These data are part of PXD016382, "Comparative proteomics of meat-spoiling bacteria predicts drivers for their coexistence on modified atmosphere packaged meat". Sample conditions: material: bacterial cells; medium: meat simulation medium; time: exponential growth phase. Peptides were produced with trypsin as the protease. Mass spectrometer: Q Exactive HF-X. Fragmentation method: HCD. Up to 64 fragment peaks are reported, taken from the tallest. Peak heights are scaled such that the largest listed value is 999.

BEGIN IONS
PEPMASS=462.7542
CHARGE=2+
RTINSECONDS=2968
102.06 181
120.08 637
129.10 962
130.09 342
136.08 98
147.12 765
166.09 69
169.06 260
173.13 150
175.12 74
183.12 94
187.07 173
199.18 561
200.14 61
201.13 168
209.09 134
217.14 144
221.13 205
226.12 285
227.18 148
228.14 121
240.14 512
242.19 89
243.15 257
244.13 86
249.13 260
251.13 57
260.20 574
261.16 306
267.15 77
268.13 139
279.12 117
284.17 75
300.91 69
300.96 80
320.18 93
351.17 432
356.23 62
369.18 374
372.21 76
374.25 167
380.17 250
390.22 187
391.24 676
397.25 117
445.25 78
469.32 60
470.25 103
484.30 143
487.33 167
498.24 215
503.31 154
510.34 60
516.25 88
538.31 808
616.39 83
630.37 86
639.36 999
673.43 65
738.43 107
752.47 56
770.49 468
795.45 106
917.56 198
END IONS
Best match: EGVTFMLK
How sure: 99%
Modified residues: none | Precursor mass error: +16.4 ppm | Bonds covered: 7 of 7 | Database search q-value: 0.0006 | From protein: Protein translocase subunit SecA (secA, A0A2X0Q177) | Protein positions: 669-676 | Observed mass: 923.494 Da | Residues the ladder does not order: none
Fragment assignments: 147.12 = y1, 260.20 = y2, 391.24 = y3, 538.31 = y4, 639.36 = y5, 320.18 = y5++, 738.43 = y6, 795.45 = y7, 187.07 = b2, 129.10 = y1-H2O, 130.09 = y1-NH3, 242.19 = y2-H2O, 169.06 = b2-H2O, 268.13 = b3-H2O, 369.18 = b4-H2O, 516.25 = b5-H2O, 102.06 = a1, 173.13 = int(VT-CO), 183.12 = int(VT-H2O), 201.13 = int(VT), 221.13 = int(TF-CO), 249.13 = int(TF), 251.13 = int(FM-CO), 279.12 = int(FM), 380.17 = int(TFM), 120.08 = imm. F
Further peaks fit a co-eluting peptide: ILNKFPSVLINK, 3+, precursor 462.63. Ions: 227.18 = b2, 261.16 = y2, 374.25 = y3, 469.32 = b4, 487.33 = y4, 616.39 = b5, 673.43 = y6, 770.49 = y7, 917.56 = y8